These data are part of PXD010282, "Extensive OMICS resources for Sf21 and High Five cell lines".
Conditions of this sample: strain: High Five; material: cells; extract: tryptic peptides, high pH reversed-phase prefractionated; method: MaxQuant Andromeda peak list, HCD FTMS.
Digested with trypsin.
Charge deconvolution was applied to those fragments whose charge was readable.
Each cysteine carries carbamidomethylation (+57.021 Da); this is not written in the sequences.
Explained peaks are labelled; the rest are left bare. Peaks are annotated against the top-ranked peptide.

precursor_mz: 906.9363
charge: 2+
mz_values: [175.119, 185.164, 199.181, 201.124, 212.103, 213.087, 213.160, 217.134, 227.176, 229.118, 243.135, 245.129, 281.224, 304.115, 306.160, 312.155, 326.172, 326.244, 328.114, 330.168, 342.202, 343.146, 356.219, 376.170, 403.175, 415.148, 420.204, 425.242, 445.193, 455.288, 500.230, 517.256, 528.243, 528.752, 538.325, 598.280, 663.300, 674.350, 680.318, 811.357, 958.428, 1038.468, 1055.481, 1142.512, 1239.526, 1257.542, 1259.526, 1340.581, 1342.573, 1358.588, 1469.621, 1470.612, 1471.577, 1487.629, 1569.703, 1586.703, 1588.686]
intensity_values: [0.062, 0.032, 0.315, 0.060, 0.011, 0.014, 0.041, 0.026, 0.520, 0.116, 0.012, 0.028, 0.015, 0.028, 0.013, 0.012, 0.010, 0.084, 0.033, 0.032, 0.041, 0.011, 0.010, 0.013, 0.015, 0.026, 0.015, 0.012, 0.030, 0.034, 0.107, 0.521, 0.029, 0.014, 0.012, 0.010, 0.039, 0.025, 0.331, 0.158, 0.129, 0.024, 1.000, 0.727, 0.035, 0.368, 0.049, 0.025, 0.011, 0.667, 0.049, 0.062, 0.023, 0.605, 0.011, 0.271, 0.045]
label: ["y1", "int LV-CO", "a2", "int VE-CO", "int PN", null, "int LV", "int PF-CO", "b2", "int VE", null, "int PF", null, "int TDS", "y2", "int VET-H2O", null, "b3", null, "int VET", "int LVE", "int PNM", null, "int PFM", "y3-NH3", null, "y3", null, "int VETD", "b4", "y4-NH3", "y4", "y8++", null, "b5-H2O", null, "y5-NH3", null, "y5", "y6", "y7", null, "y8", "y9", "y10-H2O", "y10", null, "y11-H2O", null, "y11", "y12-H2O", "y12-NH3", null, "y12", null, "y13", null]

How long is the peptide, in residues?
Its length is 15 residues.

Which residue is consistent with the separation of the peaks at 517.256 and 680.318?
The gap equals 163.062 and corresponds to tyrosine (Y), which has a residue mass of 163.063.

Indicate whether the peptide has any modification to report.
The answer is no.

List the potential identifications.
LLVETDSPFMYPNMR
How sure: 0.99
Not ruled out: none

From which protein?
Deoxyribonuclease TATDN1 (LOC118275512, A0A9R0DQF9, Spodoptera frugiperda), residues 222 to 236 (shared; other genes: 2).

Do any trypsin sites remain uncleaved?
Missed sites: 0.

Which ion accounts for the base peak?
m/z 1055.481 is assigned as y8, that is, the last 8 residues (PFMYPNMR), charge 1+.